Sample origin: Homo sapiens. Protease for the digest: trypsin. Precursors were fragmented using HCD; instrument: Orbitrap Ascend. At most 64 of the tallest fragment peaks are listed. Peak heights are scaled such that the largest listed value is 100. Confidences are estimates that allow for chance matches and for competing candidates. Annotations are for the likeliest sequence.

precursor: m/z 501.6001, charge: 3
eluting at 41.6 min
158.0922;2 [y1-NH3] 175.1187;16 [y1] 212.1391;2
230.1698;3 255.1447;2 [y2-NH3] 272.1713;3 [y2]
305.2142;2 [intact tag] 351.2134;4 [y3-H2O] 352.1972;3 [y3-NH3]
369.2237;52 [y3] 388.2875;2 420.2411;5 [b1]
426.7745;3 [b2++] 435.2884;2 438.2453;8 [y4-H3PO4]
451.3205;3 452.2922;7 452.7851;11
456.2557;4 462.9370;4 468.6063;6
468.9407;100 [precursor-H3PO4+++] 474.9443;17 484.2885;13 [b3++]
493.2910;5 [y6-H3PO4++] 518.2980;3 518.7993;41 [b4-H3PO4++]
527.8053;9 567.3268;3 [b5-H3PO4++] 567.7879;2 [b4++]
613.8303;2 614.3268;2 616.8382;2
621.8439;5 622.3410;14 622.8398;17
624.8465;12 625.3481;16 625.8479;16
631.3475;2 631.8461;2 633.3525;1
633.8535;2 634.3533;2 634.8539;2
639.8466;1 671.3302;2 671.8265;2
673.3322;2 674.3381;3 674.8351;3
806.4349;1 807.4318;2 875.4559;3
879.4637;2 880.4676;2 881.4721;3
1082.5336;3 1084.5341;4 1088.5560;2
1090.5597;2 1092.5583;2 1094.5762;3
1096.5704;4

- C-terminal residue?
  Arginine, written R.

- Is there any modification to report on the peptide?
  Yes: a TMTpro tag on the N-terminus, a TMTpro tag on K2 and phosphorylation on S4.

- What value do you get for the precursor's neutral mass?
  1501.778 Da. Working: subtract the proton mass 1.00728 from the m/z, then multiply by 3.

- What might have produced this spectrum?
  (+304.21)-DK(+304.21)DS(+79.97)PPR (firm, 99%)

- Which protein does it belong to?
  Ankyrin repeat domain-containing protein 11 (ANKRD11, Q6UB99), residues 1506 to 1512.

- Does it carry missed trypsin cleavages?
  Cleavage was missed after K2, for a total of 1.

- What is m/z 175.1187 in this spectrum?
  The peak at m/z 175.1187 is the ion y1, which here means the last residue (R), charge 1+.